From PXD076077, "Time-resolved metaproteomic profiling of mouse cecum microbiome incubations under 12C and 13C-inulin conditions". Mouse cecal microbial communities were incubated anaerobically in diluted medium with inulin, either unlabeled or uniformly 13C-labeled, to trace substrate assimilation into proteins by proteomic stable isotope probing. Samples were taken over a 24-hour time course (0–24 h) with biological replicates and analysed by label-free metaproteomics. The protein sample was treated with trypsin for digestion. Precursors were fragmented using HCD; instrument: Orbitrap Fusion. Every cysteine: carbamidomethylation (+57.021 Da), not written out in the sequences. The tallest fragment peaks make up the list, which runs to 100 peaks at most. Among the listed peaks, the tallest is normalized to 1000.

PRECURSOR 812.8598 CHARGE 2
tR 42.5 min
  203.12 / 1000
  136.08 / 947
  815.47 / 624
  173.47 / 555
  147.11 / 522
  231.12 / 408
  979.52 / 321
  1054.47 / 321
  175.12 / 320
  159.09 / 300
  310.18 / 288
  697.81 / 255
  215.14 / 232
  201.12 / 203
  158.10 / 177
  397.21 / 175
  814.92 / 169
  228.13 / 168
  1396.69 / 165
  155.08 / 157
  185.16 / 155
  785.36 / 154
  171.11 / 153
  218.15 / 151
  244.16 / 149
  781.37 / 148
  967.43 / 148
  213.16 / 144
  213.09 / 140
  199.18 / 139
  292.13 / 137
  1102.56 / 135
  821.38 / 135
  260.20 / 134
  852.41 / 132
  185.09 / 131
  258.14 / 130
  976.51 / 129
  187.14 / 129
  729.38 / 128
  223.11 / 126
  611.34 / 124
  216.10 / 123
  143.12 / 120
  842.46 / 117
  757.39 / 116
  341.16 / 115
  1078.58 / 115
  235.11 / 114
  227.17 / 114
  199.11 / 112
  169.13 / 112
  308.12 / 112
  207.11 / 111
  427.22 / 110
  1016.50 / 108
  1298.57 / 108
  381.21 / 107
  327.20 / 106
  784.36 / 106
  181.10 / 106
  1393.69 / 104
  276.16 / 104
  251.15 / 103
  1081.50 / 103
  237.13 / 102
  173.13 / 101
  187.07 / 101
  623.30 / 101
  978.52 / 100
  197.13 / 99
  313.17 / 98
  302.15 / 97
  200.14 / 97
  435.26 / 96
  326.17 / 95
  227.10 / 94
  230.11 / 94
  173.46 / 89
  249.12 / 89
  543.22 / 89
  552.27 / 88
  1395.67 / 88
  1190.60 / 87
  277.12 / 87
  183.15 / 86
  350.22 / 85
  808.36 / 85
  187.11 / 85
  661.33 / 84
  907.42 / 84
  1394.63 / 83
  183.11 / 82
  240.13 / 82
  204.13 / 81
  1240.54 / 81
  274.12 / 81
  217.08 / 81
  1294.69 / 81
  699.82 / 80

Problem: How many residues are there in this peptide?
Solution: Residue count: 15.

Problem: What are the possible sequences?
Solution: ETPGWSDAGTAFEEK
Match probability: 99%

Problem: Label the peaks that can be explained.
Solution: 147.11 (y1); 1054.47 (y10); 159.09 (Imm-W); 697.81 (y13²⁺); 781.37 (y7); 967.43 (y9); 213.09 (b2-H2O); 852.41 (y8); 258.14 (y2-H2O); 276.16 (y2); 623.30 (y5); 552.27 (y4); 1394.63 (y13); 1240.54 (y11)

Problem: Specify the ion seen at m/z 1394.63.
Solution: At m/z 1394.63 the ion is y13, which denotes the last 13 residues (PGWSDAGTAFEEK), charge 1+.

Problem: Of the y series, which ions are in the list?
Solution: y1, y2, y4, y5, y7, y8, y9, y10, y11 and y13.

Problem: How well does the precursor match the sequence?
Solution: The deviation from the calculated m/z of 812.8599 is -0.1 ppm.

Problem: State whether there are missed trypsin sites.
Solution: The peptide contains none.